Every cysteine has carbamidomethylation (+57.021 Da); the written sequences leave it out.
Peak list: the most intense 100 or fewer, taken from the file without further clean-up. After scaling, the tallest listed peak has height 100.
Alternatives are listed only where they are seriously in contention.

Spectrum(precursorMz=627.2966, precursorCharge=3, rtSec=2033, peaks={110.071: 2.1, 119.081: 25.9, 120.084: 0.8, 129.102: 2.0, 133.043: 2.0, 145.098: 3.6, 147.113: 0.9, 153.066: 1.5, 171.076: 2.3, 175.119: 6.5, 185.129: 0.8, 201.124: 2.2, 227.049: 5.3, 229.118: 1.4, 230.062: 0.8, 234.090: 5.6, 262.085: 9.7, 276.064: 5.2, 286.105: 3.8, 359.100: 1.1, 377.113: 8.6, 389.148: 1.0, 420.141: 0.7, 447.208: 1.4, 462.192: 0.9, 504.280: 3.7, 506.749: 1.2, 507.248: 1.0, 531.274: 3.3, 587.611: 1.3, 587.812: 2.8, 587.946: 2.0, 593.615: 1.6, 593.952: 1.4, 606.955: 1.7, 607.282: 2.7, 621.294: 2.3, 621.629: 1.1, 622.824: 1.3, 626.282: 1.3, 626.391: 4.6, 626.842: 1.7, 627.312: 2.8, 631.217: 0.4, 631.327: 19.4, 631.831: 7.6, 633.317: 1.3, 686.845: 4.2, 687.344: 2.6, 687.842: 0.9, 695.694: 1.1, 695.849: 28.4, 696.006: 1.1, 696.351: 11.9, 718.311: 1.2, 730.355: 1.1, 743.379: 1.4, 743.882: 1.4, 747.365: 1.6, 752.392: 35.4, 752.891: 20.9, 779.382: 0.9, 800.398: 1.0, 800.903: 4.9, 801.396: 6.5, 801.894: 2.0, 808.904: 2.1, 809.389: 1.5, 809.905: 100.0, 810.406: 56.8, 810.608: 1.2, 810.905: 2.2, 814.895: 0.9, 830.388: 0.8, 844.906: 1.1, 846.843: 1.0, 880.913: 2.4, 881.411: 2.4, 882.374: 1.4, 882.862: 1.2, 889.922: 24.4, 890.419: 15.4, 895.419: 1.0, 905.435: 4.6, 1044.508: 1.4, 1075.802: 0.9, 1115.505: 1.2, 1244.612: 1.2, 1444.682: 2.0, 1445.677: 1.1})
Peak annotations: y1 +R = 175.119 | y4 +SLE = 504.280 | y5 +E = 633.317 | y6 +N = 747.365 | y8 +GT = 905.435 | y9 2+ +R = 531.274 | y10 2+ +L = 587.812 | y11 2+ +S = 631.327 | y12 2+ +E = 695.849 | y13 2+ +L = 752.392 | y14 2+ +D = 809.905 | y15 2+ +C = 889.922 | y15 3+ = 593.615 | b2 +TC = 262.085 | b3 +D = 377.113 | y9-NH3 = 1044.508 | y11-NH3 = 1244.612 | y12-H2O 2+ = 686.845 | y13-H2O 2+ = 743.379 | y14-H2O 2+ = 800.903 | y14-NH3 2+ = 801.396 | y15-H2O 2+ = 880.913 | b3-H2O = 359.100 | b10-H2O = 1115.505 | a2 = 234.090 | p-H2O 3+ = 621.294 | int SL = 201.124 | int DL = 229.118 | int CD = 276.064 | int CDL = 389.148 | immonium C(cam) = 133.043 | y15 3+ iso1 = 593.952 | p-H2O 3+ iso1 = 621.629 | y11 2+ iso1 = 631.831 | y12-H2O 2+ iso1 = 687.344 | y12-H2O 2+ iso2 = 687.842 | y12 2+ iso1 = 696.351 | y13-H2O 2+ iso1 = 743.882 | y13 2+ iso1 = 752.891 | y14-NH3 2+ iso1 = 801.894 | y14 2+ iso1 = 810.406 | y14 2+ iso2 = 810.905 | y15-H2O 2+ iso1 = 881.411 | y15 2+ iso1 = 890.419
Likeliest peptide: TCDLESLRGTNESLER
Match probability: 0.99
Mods: only the fixed ones
Elemental formula: C74H126N24O31S
Error: -3.3 ppm
Intensity explained: 81%
Backbone bonds with an ion: 12 of 15
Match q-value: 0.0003
Peptide ends: one end was not made by the enzyme
Stretches of unproven order: G9-T10, S13-E15

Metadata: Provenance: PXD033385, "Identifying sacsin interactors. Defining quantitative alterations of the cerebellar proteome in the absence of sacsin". The study's record names Homo sapiens and Mus musculus. Sample conditions: strain: C57BL/6; material: cerebellum; genotype: Sacs knockout; extract: whole tissue lysate (8 M urea); method: Orbitrap Exploris 480. Protein digestion was performed with trypsin. Fragmented by HCD.